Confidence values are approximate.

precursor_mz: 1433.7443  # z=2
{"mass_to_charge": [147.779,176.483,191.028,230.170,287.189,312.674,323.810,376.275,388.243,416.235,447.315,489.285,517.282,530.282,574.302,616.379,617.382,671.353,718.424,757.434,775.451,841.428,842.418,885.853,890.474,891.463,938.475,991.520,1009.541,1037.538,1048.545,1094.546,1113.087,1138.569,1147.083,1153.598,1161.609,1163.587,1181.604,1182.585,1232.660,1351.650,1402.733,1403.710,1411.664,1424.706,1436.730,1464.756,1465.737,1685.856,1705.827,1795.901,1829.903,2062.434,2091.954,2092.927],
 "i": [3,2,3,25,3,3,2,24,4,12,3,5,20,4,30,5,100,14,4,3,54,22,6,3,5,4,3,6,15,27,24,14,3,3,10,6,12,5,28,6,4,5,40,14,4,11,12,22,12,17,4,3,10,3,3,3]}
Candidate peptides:
1) [TMT6plex]-GETGPP[Oxidation]GPVGSP[Oxidation]GLP[Oxidation]GAIGTDGTP[Oxidation]GAK[TMT6plex] (confidence 0.75)
Measured neutral mass: 2865.474 Da
Assigned peaks: [(230.170, "tag ion"), (287.189, "b1"), (376.275, "y1"), (388.243, "a2"), (416.235, "b2"), (447.315, "y2"), (489.285, "a3"), (517.282, "b3"), (574.302, "b4"), (617.382, "y4"), (671.353, "b5"), (718.424, "y5"), (757.434, "y6-H2O"), (775.451, "y6"), (841.428, "b7"), (890.474, "y7"), (938.475, "b8"), (991.520, "y8"), (1009.541, "a9"), (1037.538, "b9"), (1048.545, "y9"), (1138.569, "y23-NH3^2+"), (1147.083, "y23^2+"), (1153.598, "a11"), (1161.609, "y10"), (1163.587, "b11-H2O"), (1181.604, "b11"), (1232.660, "y11"), (1351.650, "b13"), (1402.733, "y13"), (1464.756, "b14"), (1705.827, "b17")]

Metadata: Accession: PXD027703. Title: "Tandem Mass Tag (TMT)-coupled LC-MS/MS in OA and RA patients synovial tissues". The specimen is from Homo sapiens. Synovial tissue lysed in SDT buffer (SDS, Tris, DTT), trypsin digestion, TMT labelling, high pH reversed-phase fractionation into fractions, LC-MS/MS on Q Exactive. Experimental condition: run type: fraction series; material: synovial tissue; mixed groups: rheumatoid arthritis pools and osteoarthritis pools; extract: high pH reversed-phase peptide fraction. Digestion of the proteins employed trypsin. MS instrument: Q Exactive | fragmentation: HCD.